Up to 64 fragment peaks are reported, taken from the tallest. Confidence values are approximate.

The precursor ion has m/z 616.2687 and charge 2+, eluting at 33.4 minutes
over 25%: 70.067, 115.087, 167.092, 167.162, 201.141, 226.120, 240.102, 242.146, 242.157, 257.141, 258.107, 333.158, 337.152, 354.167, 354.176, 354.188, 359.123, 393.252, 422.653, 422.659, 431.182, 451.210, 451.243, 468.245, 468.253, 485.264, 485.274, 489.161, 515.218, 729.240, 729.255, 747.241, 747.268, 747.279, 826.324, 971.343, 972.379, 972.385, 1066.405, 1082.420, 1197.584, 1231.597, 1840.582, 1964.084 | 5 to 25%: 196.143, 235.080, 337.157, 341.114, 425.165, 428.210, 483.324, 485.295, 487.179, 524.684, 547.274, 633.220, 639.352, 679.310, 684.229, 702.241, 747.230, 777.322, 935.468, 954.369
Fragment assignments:
70.067,immonium P
240.102,b2-H2O
258.107,b2
354.176,internal-PQQ
359.123,internal-DEN
468.245,y4-NH3
485.274,y4
633.220,b5
729.255,b6-H2O
747.268,b6
954.369,b8-H2O
972.379,b8
1082.420,b9-H2O
Call: QEMDENPQQL (high, 90%)
Mods: none; Theoretical neutral mass: 1230.5187 Da; Mass error: +3.4 ppm; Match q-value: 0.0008; Source protein: B-cell antigen receptor complex-associated protein beta chain (CD79B, P40259); Location: 80-89; Organism: Homo sapiens; Order taken from the database: Q1-E2, M3-E5, P7-Q8, Q9-L10

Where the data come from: The sample under study is from Homo sapiens. Sample conditions: strain: LCL 721.220; material: B-lymphoblast cell line; genotype: HLA-B*44:02 with tapasin; extract: MHC class I immunoaffinity purified peptides, acid eluted; fraction: 8. The analysis was done without digesting the sample with a protease. Data were collected on TripleTOF 5600.